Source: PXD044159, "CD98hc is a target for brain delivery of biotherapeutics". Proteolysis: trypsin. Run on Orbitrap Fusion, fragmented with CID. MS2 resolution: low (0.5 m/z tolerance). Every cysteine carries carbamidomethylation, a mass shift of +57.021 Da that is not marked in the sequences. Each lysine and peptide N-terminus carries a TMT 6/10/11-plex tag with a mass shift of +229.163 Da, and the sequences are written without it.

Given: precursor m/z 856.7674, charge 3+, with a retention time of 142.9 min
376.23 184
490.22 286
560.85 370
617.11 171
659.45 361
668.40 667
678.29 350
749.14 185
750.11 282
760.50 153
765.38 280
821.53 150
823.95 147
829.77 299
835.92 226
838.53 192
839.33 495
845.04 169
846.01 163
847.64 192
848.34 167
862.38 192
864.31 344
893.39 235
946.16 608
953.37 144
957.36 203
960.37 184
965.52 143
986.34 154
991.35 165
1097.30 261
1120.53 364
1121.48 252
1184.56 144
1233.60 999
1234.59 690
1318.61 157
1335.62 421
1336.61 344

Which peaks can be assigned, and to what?
1233.60: b8; 1234.59: b8 isotope; 668.40: y10 2+; 946.16: b14 2+; 1335.62: y10; 560.85: b7 2+; 1120.53: b7 or y17 2+; 659.45: y10-H2O 2+; 678.29: y4; 1336.61: y10 isotope; 490.22: y2; 765.38: y5; 1097.30: b17 2+; 893.39: y6; 862.38: b5; 838.53: b12 2+; 376.23: y1; 845.04: y13-H2O 2+; 991.35: b6; 965.52: b15-H2O 2+

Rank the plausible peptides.
VEQYLEELPDTEQSGMNK
Probability: 99%

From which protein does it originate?
DENN domain-containing protein 2B (DENND2B, P78524), residues 1104 to 1121.

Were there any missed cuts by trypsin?
No.